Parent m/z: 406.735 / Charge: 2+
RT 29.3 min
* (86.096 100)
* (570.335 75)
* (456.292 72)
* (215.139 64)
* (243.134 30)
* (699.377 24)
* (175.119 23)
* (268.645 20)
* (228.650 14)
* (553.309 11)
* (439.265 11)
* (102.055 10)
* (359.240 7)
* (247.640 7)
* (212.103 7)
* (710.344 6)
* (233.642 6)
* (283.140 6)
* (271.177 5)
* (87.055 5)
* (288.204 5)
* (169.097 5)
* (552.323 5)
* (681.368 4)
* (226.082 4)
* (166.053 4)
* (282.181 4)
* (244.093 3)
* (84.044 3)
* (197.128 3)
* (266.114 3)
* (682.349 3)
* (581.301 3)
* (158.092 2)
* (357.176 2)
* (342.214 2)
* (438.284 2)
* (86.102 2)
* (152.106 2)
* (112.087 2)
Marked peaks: 175.119 [y1]; 288.204 [y2]; 359.240 [y3]; 456.292 [y4]; 228.650 [y4^2]; 570.335 [y5]; 699.377 [y6]; 243.134 [b2]; 357.176 [b3]; 158.092 [y1-17]; 271.177 [y2-17]; 342.214 [y3-17]; 438.284 [y4-18]; 439.265 [y4-17]; 553.309 [y5-17]; 681.368 [y6-18]; 682.349 [y6-17]; 215.139 [a2]; 169.097 [int. PA]; 212.103 [int. NP]; 226.082 [int. EN-18]; 244.093 [int. EN]; 282.181 [int. PAL]; 283.140 [int. NPA]; 84.044 [imm(E-18)]; 86.096 [imm(L/I)]; 87.055 [imm(N)]; 102.055 [imm(E)]; 112.087 [imm(R-17)]
Top hit: LENPALR
Reliability: secure
Modifications: none | Chemical formula: C35H61N11O11 | Calculated mass: 811.4552 Da | Intensity explained: 89% | Cleavages seen: 6 of 6 | Measured neutral mass: 811.455 Da | Order not shown by the fragments: none

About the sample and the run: The sample was sourced from Arabidopsis thaliana. Sample conditions: genotype: DCS1 overexpression (YFP tag); treatment: immunoprecipitation bait DCS1 (YFP tag). Enzymatic digestion was performed using trypsin. Run on Orbitrap Fusion, fragmented with HCD.